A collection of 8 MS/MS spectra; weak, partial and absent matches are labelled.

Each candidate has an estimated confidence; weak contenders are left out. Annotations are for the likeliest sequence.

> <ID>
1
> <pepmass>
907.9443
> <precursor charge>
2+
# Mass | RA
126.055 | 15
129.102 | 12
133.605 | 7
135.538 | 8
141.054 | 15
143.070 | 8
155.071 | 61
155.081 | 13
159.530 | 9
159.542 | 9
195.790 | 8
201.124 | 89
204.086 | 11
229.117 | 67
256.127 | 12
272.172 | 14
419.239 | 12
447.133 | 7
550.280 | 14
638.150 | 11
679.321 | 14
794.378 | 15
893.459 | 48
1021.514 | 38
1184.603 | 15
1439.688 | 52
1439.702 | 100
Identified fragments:
272.172 → y2
419.239 → y3
550.280 → y4
679.321 → y5
893.459 → y7
1021.514 → y8
1439.702 → y12
229.117 → b2
794.378 → b7
201.124 → a2
155.081 → internal PG
256.127 → internal PGT
Peptide matches: {"DIFPGTYQTLEMFPR": "99%"}
Bonds covered: 8 of 14 | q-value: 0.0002 | Organism: Homo sapiens | Residues whose order the peaks leave open: D1-I2, P4-Y7, T9-L10, P14-R15

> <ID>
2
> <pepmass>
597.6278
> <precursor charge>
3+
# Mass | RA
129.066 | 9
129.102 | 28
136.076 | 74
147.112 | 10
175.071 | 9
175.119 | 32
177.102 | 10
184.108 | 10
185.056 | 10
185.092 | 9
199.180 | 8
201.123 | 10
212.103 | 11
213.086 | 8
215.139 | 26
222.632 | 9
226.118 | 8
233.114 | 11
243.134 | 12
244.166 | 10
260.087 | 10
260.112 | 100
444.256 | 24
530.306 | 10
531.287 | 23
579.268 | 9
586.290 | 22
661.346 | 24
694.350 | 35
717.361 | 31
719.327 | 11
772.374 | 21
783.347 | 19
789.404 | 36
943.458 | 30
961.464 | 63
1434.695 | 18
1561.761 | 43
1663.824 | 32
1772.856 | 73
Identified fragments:
175.119 → y1
444.256 → y4
222.632 → y4(2+)
531.287 → y5
694.350 → y6
586.290 → y10(2+)
717.361 → y12(2+)
1561.761 → y13
772.374 → y13-H2O(2+)
212.103 → b2-H2O
213.086 → b2-NH3
136.076 → imm. Y
Peptide matches: {"QTQYVLDVQYSPTAR + a sodium ion in place of a proton (+21.982 Da) (site open)": "90%"}
Organism: Homo sapiens

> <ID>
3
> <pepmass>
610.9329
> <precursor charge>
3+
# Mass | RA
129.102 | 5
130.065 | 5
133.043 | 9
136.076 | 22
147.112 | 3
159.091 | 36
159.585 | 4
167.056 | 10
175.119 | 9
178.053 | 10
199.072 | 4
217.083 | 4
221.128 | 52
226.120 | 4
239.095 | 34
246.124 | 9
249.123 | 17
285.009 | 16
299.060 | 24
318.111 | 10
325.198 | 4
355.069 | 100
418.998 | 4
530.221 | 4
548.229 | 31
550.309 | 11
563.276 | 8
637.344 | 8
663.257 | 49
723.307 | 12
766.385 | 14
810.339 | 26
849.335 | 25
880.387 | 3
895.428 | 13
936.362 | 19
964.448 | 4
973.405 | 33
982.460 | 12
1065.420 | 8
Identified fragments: none made
Peptide matches: unassigned

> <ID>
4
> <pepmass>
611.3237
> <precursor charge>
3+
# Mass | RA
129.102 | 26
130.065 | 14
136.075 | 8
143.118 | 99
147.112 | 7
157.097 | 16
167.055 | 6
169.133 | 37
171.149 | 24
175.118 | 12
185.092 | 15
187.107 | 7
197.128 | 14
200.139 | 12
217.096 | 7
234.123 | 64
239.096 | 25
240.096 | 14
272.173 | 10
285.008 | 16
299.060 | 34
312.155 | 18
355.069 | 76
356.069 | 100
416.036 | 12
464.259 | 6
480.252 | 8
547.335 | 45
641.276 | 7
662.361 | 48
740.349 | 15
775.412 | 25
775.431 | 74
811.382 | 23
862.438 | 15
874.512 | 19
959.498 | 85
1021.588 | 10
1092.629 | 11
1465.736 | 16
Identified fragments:
175.118 → y1
272.173 → y2
547.335 → y4
662.361 → y5
874.512 → y7
1021.588 → y8
1092.629 → y9
1465.736 → y12
740.349 → b6
811.382 → b7
464.259 → b4-H2O
143.118 → a1
312.155 → internal PVD
641.276 → internal PVDEEA
Peptide matches: {"[Carbamidomethyl]-IPVDEEAFVIDFKPR": "70%"}

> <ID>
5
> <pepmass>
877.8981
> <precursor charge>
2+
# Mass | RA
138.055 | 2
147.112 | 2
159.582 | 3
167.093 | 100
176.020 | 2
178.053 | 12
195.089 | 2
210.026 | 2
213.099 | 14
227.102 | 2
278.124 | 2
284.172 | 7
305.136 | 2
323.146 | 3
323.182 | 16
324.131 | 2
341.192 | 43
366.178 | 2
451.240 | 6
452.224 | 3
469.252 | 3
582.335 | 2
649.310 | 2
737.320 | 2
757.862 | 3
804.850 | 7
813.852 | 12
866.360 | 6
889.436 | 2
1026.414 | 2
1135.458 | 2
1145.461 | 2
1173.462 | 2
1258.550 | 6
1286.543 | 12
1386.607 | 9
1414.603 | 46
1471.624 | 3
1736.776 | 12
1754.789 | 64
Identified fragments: none made
Peptide matches: no confident match

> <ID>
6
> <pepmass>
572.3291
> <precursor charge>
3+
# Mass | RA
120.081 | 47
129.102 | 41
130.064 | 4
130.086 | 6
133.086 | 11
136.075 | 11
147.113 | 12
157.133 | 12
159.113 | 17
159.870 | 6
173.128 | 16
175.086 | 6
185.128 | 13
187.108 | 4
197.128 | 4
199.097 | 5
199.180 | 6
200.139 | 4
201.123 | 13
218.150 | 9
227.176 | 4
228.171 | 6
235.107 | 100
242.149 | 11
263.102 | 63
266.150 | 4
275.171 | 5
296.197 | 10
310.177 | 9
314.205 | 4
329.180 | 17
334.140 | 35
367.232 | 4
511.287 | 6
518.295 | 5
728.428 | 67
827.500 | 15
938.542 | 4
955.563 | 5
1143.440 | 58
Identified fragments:
147.113 → y1
218.150 → y2
518.295 → y4
728.428 → y6
827.500 → y7
955.563 → y8
263.102 → b2
334.140 → b3
129.102 → y1-H2O
130.086 → y1-NH3
200.139 → y2-H2O
201.123 → y2-NH3
938.542 → y8-NH3
235.107 → a2
157.133 → internal AL-CO
185.128 → internal AL
197.128 → internal VP
199.180 → internal LL-CO
227.176 → internal LL
242.149 → internal LQ
296.197 → internal LLS-H2O
314.205 → internal LLS
329.180 → internal SLQ
511.287 → internal PLK[Carbamidomethyl]D
120.081 → imm. F
Peptide matches: {"DFALLSLQVPLK[Carbamidomethyl]DAK": "50%", "DFALLSLQVPLKD[Carbamidomethyl]AK": "25%"}
The fragments leave the site open.

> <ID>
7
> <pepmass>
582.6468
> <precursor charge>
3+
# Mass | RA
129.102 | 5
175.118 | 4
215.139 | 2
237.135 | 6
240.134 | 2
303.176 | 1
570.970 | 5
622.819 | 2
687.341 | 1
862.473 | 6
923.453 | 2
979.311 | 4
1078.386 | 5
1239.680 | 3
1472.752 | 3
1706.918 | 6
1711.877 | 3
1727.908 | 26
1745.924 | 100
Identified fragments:
175.118 → y1
303.176 → y3
1239.680 → y11
687.341 → y12-NH3(2+)
1472.752 → y13-NH3
240.134 → b2-NH3
1745.924 → p
Peptide matches: {"QKVEPLRAELQEGAR, carrying a sodium ion in place of a proton (+21.982 Da) at an undetermined site": "40%"}

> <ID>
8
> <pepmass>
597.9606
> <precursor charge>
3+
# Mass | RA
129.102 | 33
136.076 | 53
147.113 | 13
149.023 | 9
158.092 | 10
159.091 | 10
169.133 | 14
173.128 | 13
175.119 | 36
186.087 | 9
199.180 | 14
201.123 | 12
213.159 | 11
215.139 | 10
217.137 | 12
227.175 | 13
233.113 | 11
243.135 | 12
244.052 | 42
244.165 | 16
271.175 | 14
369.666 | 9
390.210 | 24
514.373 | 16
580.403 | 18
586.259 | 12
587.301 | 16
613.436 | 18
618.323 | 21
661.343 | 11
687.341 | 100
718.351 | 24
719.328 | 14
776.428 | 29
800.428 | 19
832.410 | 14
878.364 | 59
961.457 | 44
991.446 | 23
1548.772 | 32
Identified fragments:
175.119 → y1
878.364 → y7
991.446 → y8
800.428 → b7
587.301 → b10(2+)
158.092 → y1-NH3
Peptide matches: {"IGC[Carbamidomethyl]KELVLMEEQDAR picked at isotope +1": "55%"}

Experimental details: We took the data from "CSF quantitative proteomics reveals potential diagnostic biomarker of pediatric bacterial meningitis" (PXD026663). The sample was obtained from Homo sapiens. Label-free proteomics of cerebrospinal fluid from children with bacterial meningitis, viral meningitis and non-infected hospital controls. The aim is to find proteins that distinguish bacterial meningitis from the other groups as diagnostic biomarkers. The peptides come from proteins digested with trypsin. The peptides were measured on Q Exactive. Fragments with a clear isotope pattern were recalculated as singly charged ions.